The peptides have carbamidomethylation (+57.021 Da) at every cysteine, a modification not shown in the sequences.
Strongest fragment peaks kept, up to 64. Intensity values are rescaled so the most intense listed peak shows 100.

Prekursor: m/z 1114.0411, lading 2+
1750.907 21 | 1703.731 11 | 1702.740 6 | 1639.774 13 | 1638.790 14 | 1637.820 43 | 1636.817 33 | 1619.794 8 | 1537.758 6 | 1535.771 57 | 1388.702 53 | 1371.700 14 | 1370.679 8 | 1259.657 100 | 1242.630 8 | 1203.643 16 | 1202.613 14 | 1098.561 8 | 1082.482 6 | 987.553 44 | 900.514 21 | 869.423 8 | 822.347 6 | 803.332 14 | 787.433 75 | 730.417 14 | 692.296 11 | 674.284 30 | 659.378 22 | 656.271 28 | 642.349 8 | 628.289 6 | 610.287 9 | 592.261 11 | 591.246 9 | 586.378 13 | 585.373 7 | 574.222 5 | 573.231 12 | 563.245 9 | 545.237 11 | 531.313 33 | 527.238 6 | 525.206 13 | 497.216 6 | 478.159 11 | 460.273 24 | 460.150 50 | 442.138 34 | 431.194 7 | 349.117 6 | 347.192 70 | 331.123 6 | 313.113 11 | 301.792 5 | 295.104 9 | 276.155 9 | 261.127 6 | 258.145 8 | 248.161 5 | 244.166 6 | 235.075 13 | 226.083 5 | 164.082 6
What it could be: {"ENSM[+15.9949]LTFEGSQSLGAQAIAEK": "90%"}
PTMs: oxidation on M4
Chemical formula: C93H151N25O36S
Monoisotopic mass: 2226.0474 Da
Share of listed intensity explained: 71%
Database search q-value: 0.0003
Source protein: Nuclear transport factor 2 (SMACR_03394, A0A8S8ZU32)
Position in protein: 33-53
Measured neutral mass: 2226.068 Da
Order not shown by the fragments: E1-S3, G9-Q11, E20-K21
Peak assignments: 276.16: y2; 347.19: y3; 460.27: y4; 531.31: y5; 659.38: y6; 730.42: y7; 787.43: y8; 900.51: y9; 987.55: y10; 1259.66: y13; 1388.70: y14; 1535.77: y15; 1636.82: y16; 331.12: b3; 478.16: b4; 591.25: b5; 692.30: b6; 258.15: y2-H2O; 642.35: y6-NH3; 1242.63: y13-NH3; 1370.68: y14-H2O; 1619.79: y16-NH3; 226.08: b2-H2O; 313.11: b3-H2O; 460.15: b4-H2O; 573.23: b5-H2O; 574.22: b5-NH3; 628.29: b6-CH4SO; 674.28: b6-H2O; 235.08: internal SM[+15.9949]; 261.13: internal M[+15.9949]L; 349.12: internal NSM[+15.9949]; 1637.82: y16 M+1

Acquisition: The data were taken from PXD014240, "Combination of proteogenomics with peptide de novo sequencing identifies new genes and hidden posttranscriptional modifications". Derived from Sordaria macrospora. The sample: strain: R19027 (wild type); genotype: wild type; genome: PRJNA391581; material: mycelium; time: 7 days; medium: BMM liquid medium; method: trypsin digestion, pH 8. Digested with trypsin.